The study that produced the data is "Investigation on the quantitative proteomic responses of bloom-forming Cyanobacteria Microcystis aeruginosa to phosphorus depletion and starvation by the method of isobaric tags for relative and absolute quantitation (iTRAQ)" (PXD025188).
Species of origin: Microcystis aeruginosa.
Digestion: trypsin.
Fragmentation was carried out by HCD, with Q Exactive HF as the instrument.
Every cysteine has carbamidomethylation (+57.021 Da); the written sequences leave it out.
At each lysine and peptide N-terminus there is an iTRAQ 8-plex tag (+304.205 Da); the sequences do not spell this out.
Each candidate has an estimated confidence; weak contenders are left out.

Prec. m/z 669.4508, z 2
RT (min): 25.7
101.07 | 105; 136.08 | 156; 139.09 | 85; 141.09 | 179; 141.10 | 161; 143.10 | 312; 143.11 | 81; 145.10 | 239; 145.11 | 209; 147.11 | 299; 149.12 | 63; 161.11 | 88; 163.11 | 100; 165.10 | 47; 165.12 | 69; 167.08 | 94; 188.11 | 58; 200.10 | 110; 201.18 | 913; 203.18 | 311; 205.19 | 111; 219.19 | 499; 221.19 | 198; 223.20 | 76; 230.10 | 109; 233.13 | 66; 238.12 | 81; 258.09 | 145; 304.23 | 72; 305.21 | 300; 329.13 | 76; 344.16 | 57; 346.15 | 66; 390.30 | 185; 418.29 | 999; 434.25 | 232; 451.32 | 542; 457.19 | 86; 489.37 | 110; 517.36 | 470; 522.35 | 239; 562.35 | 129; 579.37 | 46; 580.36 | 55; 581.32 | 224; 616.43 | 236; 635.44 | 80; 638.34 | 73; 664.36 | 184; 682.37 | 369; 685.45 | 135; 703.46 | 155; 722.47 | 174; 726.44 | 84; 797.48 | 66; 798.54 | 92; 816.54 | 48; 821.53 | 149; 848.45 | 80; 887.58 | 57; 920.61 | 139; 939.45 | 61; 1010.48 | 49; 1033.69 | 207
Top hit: LVVSIAK
Reliability: 99%
Could also be: none
Formula: C48[13C]14H112N14[15N]2O15; Calculated mass: 1336.8903 Da; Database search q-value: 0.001
Peak identities: {"y1+": 451.32, "y2+": 522.35, "y3+": 635.44, "y4+": 722.47, "y5+": 821.53, "y6+": 920.61, "b1+": 418.29, "b2+": 517.36, "b3+": 616.43, "b4+": 703.46, "b5+": 816.54, "b6+": 887.58, "b4-H2O+": 685.45, "b5-H2O+": 798.54, "a1+": 390.30, "a2+": 489.37, "tag ion": 305.21}